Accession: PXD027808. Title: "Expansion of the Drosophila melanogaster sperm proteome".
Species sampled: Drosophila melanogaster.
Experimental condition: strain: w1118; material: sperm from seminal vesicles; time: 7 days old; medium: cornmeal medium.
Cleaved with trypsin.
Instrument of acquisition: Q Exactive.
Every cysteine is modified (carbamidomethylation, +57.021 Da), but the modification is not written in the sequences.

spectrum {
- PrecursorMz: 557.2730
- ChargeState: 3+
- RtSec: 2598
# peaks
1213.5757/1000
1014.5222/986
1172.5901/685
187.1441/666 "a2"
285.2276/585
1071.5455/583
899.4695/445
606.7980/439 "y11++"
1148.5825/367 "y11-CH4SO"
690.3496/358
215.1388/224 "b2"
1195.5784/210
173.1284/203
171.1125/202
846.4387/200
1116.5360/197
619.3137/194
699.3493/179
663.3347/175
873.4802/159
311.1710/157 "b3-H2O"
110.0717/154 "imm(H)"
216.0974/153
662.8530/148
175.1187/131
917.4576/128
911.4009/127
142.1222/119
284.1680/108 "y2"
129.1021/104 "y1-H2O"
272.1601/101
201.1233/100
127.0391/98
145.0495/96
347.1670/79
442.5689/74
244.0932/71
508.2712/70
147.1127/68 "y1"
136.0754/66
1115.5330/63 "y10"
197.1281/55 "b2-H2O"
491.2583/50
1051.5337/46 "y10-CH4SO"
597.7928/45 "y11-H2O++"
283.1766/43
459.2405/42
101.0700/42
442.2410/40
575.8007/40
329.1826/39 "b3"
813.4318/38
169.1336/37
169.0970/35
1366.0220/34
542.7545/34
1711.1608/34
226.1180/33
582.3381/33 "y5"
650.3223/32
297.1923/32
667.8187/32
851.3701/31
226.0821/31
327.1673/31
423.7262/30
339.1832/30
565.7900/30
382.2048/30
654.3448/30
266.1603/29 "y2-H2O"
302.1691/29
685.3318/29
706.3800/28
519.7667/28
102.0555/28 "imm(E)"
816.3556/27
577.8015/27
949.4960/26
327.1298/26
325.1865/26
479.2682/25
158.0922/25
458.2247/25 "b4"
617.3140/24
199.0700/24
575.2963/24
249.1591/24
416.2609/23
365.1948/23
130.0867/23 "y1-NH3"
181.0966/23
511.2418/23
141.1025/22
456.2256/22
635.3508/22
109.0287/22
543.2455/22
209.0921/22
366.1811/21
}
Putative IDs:
#1 ITNEPPTGMM[Oxidation]ANIHK: moderate
#2 ITNEPPTGM[Oxidation]MANIHK: very weak
Positional isomers that this scan does not fully resolve.
Protein match: Male fertility factor kl5 (kl-5, Q5LJN5)
Position in protein: 4086-4100
Species: Drosophila melanogaster
Observed mass: 1668.797 Da